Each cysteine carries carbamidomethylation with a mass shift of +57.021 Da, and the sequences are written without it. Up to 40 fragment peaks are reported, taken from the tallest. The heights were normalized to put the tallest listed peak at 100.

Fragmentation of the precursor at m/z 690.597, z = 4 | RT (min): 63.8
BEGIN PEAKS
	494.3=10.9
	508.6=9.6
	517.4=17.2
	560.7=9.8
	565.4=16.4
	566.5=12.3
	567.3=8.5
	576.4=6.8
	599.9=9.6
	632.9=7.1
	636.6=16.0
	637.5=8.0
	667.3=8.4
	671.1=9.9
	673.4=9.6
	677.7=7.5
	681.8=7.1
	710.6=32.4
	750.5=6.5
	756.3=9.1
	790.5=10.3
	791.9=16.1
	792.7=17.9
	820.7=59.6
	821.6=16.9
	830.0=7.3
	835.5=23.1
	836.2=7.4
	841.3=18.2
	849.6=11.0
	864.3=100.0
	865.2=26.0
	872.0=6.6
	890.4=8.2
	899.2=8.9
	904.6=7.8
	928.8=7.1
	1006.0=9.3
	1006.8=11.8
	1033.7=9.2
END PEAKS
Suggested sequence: [Delta:H(2)C(2)]-VISWYDNESGYSNRVVDLAAYIAK
Confidence in the match: 70%
Also possible: -
Peak annotations: y16++ (864.3), y15++ (820.7), y13++ (710.6), y5 (565.4), y14++ (791.9), y6 (636.6), b14++ (849.6), y4 (494.3), b6 (790.5), b17++ (1006.0), b8 (1033.7), b15++ (899.2), y12++ (667.3), y6 M+1 (637.5), b7 (904.6), y17++ (928.8), y16+++ (576.4)

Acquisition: In terms of species, the sample is from Bacillus subtilis subsp. subtilis str. 168. Sample details: strain: 168 trp+; material: cells (intracellular proteins); extract: Lys-C digest; method: LTQ Orbitrap Elite, CID. The spectra were recorded with CID fragmentation. Fragment tolerance: 0.5 m/z.